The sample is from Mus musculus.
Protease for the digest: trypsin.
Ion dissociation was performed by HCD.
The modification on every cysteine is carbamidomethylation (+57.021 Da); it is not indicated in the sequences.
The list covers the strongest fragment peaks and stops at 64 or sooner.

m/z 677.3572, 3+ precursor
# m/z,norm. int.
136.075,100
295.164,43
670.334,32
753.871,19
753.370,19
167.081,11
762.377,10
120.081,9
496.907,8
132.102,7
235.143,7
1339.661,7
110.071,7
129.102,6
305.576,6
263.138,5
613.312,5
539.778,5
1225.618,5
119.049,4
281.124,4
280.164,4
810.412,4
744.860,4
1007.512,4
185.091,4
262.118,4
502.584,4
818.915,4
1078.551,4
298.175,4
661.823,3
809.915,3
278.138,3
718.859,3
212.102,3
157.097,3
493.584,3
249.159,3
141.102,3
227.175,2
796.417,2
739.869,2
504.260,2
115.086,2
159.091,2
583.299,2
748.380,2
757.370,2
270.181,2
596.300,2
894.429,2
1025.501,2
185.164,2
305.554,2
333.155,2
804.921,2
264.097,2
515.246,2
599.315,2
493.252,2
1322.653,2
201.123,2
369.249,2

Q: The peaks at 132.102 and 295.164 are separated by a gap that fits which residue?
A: With a residue mass of 163.063, tyrosine (Y) matches the gap of 163.062.

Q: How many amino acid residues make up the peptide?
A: 18 amino acid residues.

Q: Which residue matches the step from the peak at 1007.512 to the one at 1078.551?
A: That is a gap of 71.039, so it matches alanine (A) (residue mass 71.037).

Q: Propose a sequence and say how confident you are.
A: {"ADKAELEHIAFNPSLVYL": "near certain, 99%"}

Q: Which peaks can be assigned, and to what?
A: 136.075 is imm(Y), 295.164 is y2, 670.334 is b12++, 753.871 is b14-H2O++ iso1, 753.370 is b14-H2O++, 762.377 is b14++, 120.081 is imm(F), 132.102 is y1, 235.143 is internal VY-CO, 1339.661 is b12, 110.071 is imm(H), 263.138 is internal VY, 613.312 is b11++, 539.778 is b10++, 1225.618 is b11, 280.164 is internal PSL-H2O, 810.412 is b15-H2O++ iso1, 1007.512 is b9, 185.091 is b4-NH3++, 262.118 is internal FN, 818.915 is b15++, 1078.551 is b10, 298.175 is internal PSL, 661.823 is b12-NH3++, 809.915 is b15-H2O++, 718.859 is b13++, 212.102 is internal NP, 504.260 is b9++, 757.370 is b7, 894.429 is b8, 333.155 is internal AFN, 515.246 is b5, 201.123 is internal SL

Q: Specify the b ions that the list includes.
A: b5, b7, b8, b9, b10, b11, b12, b13, b14 and b15.